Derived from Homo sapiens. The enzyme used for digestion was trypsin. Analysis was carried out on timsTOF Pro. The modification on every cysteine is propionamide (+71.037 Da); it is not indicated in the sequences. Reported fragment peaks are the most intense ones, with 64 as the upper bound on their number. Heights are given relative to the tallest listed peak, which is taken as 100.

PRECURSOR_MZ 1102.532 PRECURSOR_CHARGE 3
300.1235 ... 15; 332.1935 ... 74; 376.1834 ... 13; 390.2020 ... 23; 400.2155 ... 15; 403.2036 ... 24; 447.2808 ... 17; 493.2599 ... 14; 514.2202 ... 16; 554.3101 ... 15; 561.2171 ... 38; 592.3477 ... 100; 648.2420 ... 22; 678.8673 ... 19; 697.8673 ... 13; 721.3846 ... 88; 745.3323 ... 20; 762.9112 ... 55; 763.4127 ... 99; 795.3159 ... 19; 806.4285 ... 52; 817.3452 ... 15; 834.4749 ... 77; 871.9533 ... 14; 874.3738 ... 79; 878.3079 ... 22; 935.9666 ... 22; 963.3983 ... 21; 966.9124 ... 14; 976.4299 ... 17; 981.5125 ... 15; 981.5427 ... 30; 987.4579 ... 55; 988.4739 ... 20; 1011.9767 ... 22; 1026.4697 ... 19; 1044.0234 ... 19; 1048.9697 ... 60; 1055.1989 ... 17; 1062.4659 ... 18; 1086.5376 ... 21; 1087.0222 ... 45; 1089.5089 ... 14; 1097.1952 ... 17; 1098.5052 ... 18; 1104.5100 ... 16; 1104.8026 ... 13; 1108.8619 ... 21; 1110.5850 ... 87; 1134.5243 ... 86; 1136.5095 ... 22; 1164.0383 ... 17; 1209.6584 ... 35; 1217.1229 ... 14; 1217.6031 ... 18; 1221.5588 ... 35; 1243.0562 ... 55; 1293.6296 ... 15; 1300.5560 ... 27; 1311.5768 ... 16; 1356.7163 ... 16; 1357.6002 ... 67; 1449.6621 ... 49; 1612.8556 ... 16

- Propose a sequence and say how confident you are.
  LGQTSEEELFSTNEESPAFVEFLEFLGQK - very strong, 99%

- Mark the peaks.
  332.1935 is y3 | 390.2020 is internal-ELF | 400.2155 is b4 | 592.3477 is y5 | 678.8673 is y11++ | 721.3846 is y6 | 745.3323 is b7 | 762.9112 is y13++ | 763.4127 is y13++ 13C | 806.4285 is y14++ | 834.4749 is y7 | 874.3738 is b8 | 981.5427 is y8 | 987.4579 is b9 | 1086.5376 is y19++ | 1110.5850 is y9 | 1134.5243 is b10 | 1209.6584 is y10 | 1221.5588 is b11 | 1356.7163 is y11

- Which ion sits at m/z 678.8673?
  m/z 678.8673 represents y11++, namely the last 11 residues (FVEFLEFLGQK), charge 2+.